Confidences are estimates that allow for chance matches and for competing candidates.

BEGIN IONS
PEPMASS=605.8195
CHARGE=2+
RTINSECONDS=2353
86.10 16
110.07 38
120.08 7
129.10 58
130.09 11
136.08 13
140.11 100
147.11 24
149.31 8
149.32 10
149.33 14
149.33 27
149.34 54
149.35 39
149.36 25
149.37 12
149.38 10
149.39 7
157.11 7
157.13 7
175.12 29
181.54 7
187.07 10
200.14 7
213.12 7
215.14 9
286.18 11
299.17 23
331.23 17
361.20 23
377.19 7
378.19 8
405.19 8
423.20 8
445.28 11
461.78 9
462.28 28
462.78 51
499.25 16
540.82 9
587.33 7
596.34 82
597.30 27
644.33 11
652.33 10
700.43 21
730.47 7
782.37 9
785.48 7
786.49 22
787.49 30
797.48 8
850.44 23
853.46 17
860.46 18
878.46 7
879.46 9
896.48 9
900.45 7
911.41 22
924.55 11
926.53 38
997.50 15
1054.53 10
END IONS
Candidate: RGPPEK(+56.03)EWR, very low
Measured neutral mass: 1209.624 Da
Ions assigned:
ion	m/z
y1	175.12
p-17^2+	597.30
y2	361.20
b7	850.44
y7^2+	499.25
y7	997.50
y8	1054.53
y6	900.45
y1-18	157.11

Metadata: Species in the dataset: Escherichia coli and Homo sapiens. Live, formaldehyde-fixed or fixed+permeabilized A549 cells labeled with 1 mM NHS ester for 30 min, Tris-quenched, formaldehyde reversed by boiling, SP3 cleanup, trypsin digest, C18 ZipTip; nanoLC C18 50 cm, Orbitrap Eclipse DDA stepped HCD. Experimental condition: strain: A549; material: cells; treatment: no fixation; dose: 1 mM labeling reagent; time: 30 min labeling; medium: Ham's F-12K with 10% FBS. Protease used: trypsin. Instrument: Orbitrap Eclipse; fragmentation: HCD.